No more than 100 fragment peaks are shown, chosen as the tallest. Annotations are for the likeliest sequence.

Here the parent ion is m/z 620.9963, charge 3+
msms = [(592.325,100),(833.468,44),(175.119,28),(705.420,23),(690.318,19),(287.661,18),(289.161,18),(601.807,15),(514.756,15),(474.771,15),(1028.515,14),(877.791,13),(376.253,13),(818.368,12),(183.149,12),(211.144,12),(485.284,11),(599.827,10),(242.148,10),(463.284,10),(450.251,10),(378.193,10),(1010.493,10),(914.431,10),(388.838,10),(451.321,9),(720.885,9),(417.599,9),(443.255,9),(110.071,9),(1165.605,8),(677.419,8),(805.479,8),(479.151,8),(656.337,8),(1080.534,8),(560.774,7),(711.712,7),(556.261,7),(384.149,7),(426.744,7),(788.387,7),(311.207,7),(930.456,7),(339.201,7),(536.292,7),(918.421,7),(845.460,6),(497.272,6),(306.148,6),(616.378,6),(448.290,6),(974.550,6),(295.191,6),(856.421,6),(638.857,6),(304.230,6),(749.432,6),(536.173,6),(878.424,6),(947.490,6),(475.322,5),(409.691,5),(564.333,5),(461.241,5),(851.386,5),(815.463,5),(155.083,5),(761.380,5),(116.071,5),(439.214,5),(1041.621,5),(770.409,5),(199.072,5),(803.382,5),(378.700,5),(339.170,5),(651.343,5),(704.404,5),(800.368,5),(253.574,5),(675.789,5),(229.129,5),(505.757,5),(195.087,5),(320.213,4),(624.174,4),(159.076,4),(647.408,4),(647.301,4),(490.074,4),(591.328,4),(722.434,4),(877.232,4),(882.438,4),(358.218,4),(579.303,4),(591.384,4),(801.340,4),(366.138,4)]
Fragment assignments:
- 592.325: b_3
- 833.468: b_5
- 175.119: y_1
- 705.420: b_4
- 690.318: y_6
- 289.161: y_2
- 514.756: y_9 2+
- 1028.515: y_9
- 376.253: b_1
- 818.368: y_7
- 463.284: b_2
- 1010.493: y_9-H2O
- 914.431: y_8-NH3
- 677.419: a_4
- 339.201: internal-IQP
- 497.272: internal-PLQGT
- 409.691: y_7 2+
- 564.333: a_3
- 815.463: b_5-H2O
- 800.368: y_7-H2O
- 505.757: y_9-H2O 2+
- 801.340: y_7-NH3
Call: [TMTpro]-ASEIQPLQGTNENR (99%)
Molecular formula: C71[13C]7H130N22[15N]2O28 | Share of listed intensity explained: 41% | Bonds covered: 9 of 13 | Taxon: Homo sapiens | Order not shown by the fragments: P6-L7, G9-E12

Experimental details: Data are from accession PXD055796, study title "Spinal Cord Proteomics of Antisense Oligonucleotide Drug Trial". Sample species: Homo sapiens. Sample conditions: run type: fraction series; material: spinal cord tissue; extract: high-pH reversed-phase peptide fraction; fraction: 55. Enzyme used for proteolysis: trypsin. MS/MS on Orbitrap Astral, fragmentation by HCD.